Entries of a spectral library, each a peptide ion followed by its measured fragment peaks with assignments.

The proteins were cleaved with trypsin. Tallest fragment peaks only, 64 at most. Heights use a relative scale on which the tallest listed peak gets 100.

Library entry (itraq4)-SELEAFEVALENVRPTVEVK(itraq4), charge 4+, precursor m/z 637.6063
84.044 = 16 "immonium E-H2O"
86.096 = 28 "immonium L/I"
102.055 = 36 "immonium E"
120.081 = 100 "immonium F"
143.118 = 4 "internal VA-CO"
145.114 = 8
157.134 = 11 "internal AL-CO"
171.113 = 5 "internal VA"
183.113 = 3 "internal TV-H2O"
185.129 = 6 "internal AL"
191.118 = 4 "internal AF-CO"
201.123 = 6 "internal TV"
215.139 = 4 "internal EL-CO"
219.113 = 4 "internal AF"
229.118 = 3 "internal EV"
232.145 = 3 "b1"
243.134 = 5 "internal EL"
249.123 = 3 "internal FE-CO"
277.118 = 17 "internal FE"
291.218 = 29 "y1"
337.677 = 3
361.186 = 14 "b2"
390.286 = 31 "y2"
411.216 = 5
446.277 = 5 "a3"
474.271 = 21 "b3"
475.734 = 6
478.292 = 3 "y7-NH3 2+"
486.803 = 7 "y7 2+"
501.320 = 3 "y3-H2O"
519.329 = 6 "y3"
536.337 = 7 "y8 2+"
575.316 = 4 "a4"
584.845 = 4 "y9-NH3 2+"
593.358 = 35 "y9 2+"
603.313 = 45 "b4"
612.341 = 3
648.874 = 7 "y10-H2O 2+"
649.371 = 8 "y10-NH3 2+"
657.372 = 4
657.879 = 50 "y10 2+"
672.343 = 6
674.350 = 85 "b5"
683.388 = 3
713.922 = 4
714.421 = 46 "y11 2+"
741.431 = 4 "y12-NH3 2+"
749.434 = 4
749.940 = 52 "y12 2+"
793.422 = 6 "a6"
796.429 = 3
798.486 = 3 "y6-H2O"
799.476 = 19 "y13 2+"
816.497 = 15 "y6"
821.418 = 24 "b6"
855.485 = 3 "y14-NH3 2+"
863.995 = 6 "y14 2+"
949.464 = 3
950.462 = 43 "b7"
1038.562 = 3
1049.522 = 3 "b8"
1109.607 = 5
1170.633 = 3
1354.777 = 3
Estimated probability: 0.99

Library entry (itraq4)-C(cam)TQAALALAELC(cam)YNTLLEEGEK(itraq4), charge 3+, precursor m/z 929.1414
86.096 = 100 "immonium L/I"
102.055 = 5 "immonium E"
131.118 = 3
133.043 = 13 "immonium C(cam)"
136.076 = 17 "immonium Y"
145.114 = 12
185.129 = 13 "internal AL"
197.129 = 3
198.087 = 3 "internal NT-H2O"
201.087 = 16 "internal AE"
216.098 = 10 "internal NT"
243.133 = 5 "internal EL"
256.164 = 5
274.121 = 7 "internal LC(cam)"
284.159 = 2
289.213 = 3
291.218 = 42 "y1"
296.106 = 9
303.144 = 7
305.142 = 7 "b1"
314.169 = 12
324.099 = 3
338.665 = 10
361.150 = 6 "internal YNT-H2O"
379.163 = 3 "internal YNT"
385.207 = 3 "internal ALAE"
394.204 = 2
395.207 = 50
420.261 = 9 "y2"
430.223 = 3
430.725 = 72
438.143 = 7 "internal C(cam)YN"
477.281 = 45 "y3"
487.266 = 38
490.220 = 3
521.180 = 3
522.786 = 22 "y8-H2O 2+"
534.248 = 9 "b3"
539.189 = 3
577.292 = 3 "a4"
587.305 = 6
588.315 = 10 "y4-H2O"
605.284 = 29 "b4"
606.328 = 26 "y4"
674.316 = 5
676.322 = 73 "b5"
717.350 = 9 "y5-H2O"
735.367 = 32 "y5"
761.403 = 2
789.407 = 55 "b6"
848.451 = 35 "y6"
850.450 = 5
858.432 = 3
859.433 = 6
860.444 = 87 "b7"
862.440 = 3
961.530 = 14 "y7"
973.528 = 23 "b8"
974.513 = 6
1044.556 = 11 "b9"
1062.566 = 7 "y8"
1173.591 = 9 "b10"
1176.602 = 6 "y9"
1339.656 = 3
Estimated probability: 0.99